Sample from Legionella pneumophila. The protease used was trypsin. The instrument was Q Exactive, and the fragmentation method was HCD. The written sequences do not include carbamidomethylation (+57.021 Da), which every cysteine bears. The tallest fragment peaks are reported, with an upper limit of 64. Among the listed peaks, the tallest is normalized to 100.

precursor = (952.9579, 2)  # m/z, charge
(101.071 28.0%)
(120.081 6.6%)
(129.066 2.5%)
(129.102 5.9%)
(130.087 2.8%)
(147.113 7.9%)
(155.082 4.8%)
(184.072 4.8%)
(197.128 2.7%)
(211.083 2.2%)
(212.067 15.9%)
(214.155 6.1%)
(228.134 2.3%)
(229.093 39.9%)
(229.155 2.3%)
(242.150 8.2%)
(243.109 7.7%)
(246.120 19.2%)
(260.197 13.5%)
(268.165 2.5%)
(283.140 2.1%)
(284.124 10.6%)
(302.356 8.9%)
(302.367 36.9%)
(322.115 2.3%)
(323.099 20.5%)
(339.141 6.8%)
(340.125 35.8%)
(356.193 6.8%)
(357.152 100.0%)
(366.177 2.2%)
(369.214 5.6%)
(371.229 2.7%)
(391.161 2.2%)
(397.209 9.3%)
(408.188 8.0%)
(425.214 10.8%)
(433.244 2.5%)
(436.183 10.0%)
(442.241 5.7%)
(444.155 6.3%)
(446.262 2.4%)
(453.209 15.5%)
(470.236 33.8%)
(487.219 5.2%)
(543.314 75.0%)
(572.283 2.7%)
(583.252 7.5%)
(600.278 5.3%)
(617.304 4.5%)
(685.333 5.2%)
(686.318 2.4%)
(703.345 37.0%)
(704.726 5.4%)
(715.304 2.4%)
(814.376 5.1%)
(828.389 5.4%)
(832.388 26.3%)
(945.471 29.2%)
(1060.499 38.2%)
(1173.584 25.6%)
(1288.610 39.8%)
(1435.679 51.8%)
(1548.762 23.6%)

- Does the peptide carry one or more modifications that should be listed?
  None to report.

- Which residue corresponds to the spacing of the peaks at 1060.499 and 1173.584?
  gap=113.085; residue=leucine or isoleucine (L/I); residue mass=113.084

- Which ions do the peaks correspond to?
  147.11	y1 +K
260.20	y2 +I
446.26	y4 +GE
543.31	y5 +P
703.35	y6 +C
832.39	y7 +E
945.47	y8 +I
1060.50	y9 +D
1173.58	y10 +L
1288.61	y11 +D
1435.68	y12 +F
1548.76	y13 +L
229.09	b2 +NN
357.15	b3 +Q
470.24	b4 +L
617.30	b5 +F
129.10	y1-H2O
130.09	y1-NH3
371.23	y3-H2O
685.33	y6-H2O
686.32	y6-NH3
814.38	y7-H2O
211.08	b2-H2O
212.07	b2-NH3
339.14	b3-H2O
340.13	b3-NH3
453.21	b4-NH3
600.28	b5-NH3
715.30	b6-NH3
828.39	b7-NH3
442.24	a4
155.08	internal PG
214.16	internal QL-CO
242.15	internal QL
243.11	internal NQ
284.12	internal PGE
356.19	internal NQL
397.21	internal PGEI
444.16	internal ECPG
101.07	Q immonium
120.08	F immonium

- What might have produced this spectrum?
  NNQLFDLDIECPGEIK, probability 0.99

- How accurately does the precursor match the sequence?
  Compared with the calculated m/z (952.9566), the error amounts to +1.4 ppm.

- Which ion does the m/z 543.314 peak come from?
  The annotation at m/z 543.314 is y5, which stands for the last 5 residues (PGEIK), charge 1+.

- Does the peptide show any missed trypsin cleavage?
  No.

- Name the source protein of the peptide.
  Ribonuclease G (C3928_11690, A0A2S6EX17), residues 25 to 40; the same sequence is also encoded elsewhere (other genes: 5).